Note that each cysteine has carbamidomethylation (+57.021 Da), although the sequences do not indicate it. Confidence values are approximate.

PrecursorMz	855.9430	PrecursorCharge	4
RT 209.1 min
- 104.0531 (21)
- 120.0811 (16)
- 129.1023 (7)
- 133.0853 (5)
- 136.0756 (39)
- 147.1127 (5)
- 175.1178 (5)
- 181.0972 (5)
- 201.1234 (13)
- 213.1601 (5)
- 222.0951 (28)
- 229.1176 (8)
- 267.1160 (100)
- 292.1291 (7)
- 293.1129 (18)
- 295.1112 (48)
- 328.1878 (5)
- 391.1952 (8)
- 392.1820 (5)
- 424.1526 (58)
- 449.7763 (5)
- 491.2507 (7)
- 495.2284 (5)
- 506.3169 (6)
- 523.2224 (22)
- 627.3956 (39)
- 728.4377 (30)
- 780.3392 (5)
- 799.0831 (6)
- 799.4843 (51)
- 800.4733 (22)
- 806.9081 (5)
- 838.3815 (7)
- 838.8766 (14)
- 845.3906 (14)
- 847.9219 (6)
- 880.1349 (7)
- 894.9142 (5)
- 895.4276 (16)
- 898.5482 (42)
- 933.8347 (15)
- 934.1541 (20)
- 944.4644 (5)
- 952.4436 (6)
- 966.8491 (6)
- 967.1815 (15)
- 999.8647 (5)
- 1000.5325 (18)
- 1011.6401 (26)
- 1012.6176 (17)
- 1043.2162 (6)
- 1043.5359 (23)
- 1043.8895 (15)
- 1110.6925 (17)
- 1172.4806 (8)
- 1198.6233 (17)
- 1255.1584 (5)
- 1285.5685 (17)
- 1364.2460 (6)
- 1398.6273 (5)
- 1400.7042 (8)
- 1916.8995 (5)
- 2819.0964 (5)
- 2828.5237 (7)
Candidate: MYEVVYQIGTETRSDFYDIVLVATPLNRK
ID confidence: 90%
Mods: none | Chemical formula: C155H242N38O47S | Error: -0.2 ppm | Intensity explained: 66% | Backbone bonds with an ion: 12 of 28 | Protein match: Prenylcysteine oxidase 1 (PCYOX1, Q9UHG3) | Measured neutral mass: 3419.743 Da | Order not shown by the fragments: M1-Y2, Y6-I8, G9-I19, P25-R28
Ions assigned:
- 104.0531 (21) <M immonium>
- 120.0811 (16) <F immonium>
- 129.1023 (7) <y1-18>
- 133.0853 (5) <?>
- 136.0756 (39) <Y immonium>
- 147.1127 (5) <y1>
- 175.1178 (5) <?>
- 181.0972 (5) <?>
- 201.1234 (13) <int(EV-28)>
- 213.1601 (5) <int(IV)>
- 222.0951 (28) <?>
- 229.1176 (8) <int(EV)>
- 267.1160 (100) <a2>
- 292.1291 (7) <int(YQ)>
- 293.1129 (18) <int(YE)>
- 295.1112 (48) <b2>
- 328.1878 (5) <int(EVV)>
- 391.1952 (8) <int(VYQ)>
- 392.1820 (5) <int(YEV)>
- 424.1526 (58) <b3>
- 449.7763 (5) <y8(2+)>
- 491.2507 (7) <int(YEVV)>
- 495.2284 (5) <a4>
- 506.3169 (6) <y9(2+)>
- 523.2224 (22) <b4>
- 627.3956 (39) <y5>
- 728.4377 (30) <y6>
- 780.3392 (5) <?>
- 799.0831 (6) <y21(3+)>
- 799.4843 (51) <y7>
- 800.4733 (22) <?>
- 806.9081 (5) <?>
- 838.3815 (7) <?>
- 838.8766 (14) <?>
- 845.3906 (14) <?>
- 847.9219 (6) <?>
- 880.1349 (7) <?>
- 894.9142 (5) <?>
- 895.4276 (16) <?>
- 898.5482 (42) <y8>
- 933.8347 (15) <y24(3+)>
- 934.1541 (20) <?>
- 944.4644 (5) <?>
- 952.4436 (6) <?>
- 966.8491 (6) <y25(3+)>
- 967.1815 (15) <y25(3+) M+1>
- 999.8647 (5) <y26(3+)>
- 1000.5325 (18) <?>
- 1011.6401 (26) <y9>
- 1012.6176 (17) <?>
- 1043.2162 (6) <?>
- 1043.5359 (23) <?>
- 1043.8895 (15) <?>
- 1110.6925 (17) <y10>
- 1172.4806 (8) <?>
- 1198.6233 (17) <?>
- 1255.1584 (5) <?>
- 1285.5685 (17) <?>
- 1364.2460 (6) <?>
- 1398.6273 (5) <?>
- 1400.7042 (8) <?>
- 1916.8995 (5) <?>
- 2819.0964 (5) <?>
- 2828.5237 (7) <?>

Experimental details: Sampled organism(s): Homo sapiens. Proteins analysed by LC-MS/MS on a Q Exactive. The protein sample was treated with trypsin for digestion. Fragmented by HCD.